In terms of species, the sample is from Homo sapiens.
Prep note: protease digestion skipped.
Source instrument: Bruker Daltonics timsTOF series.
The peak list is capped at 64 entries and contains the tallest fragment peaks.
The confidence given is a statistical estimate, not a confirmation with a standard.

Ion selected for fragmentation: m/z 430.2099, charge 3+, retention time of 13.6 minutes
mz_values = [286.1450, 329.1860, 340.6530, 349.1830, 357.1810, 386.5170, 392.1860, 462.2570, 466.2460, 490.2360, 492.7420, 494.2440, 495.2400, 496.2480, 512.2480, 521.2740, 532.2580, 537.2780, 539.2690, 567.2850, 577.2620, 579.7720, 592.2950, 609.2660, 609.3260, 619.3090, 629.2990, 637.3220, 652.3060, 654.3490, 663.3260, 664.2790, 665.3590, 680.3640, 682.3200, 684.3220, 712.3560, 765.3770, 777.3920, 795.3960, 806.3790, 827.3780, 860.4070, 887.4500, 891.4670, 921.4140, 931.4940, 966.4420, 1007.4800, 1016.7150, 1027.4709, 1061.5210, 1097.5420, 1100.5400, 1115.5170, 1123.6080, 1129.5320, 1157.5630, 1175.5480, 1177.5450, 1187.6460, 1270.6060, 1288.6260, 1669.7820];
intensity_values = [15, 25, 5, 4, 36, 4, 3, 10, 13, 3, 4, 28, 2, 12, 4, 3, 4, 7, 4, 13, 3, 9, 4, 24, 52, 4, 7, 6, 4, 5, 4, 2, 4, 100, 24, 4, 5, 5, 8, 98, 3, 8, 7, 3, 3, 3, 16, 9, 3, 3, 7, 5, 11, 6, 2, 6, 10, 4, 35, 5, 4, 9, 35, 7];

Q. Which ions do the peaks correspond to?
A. 462.2570 (y4), 609.3260 (y5 +F), 680.3640 (y6 +A), 795.3960 (y7 +D), 286.1450 (b2 +RE), 357.1810 (b3 +A), 494.2440 (b4 +H), 609.2660 (b5 +D), 340.6530 (b6++ +A), 827.3780 (b7 +F), 1157.5630 (b10 +RSS), 592.2950 (y5-NH3), 663.3260 (y6-NH3), 777.3920 (y7-H2O), 1115.5170 (y10-NH3), 966.4420 (b8-NH3), 329.1860 (a3), 466.2460 (a4), 1129.5320 (a10), 1288.6260 (p), 490.2360 (int(DAFR)), 495.2400 (b4 13C)

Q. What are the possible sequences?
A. REAHDAFRSSL
Confidence: 0.90
Also possible: none found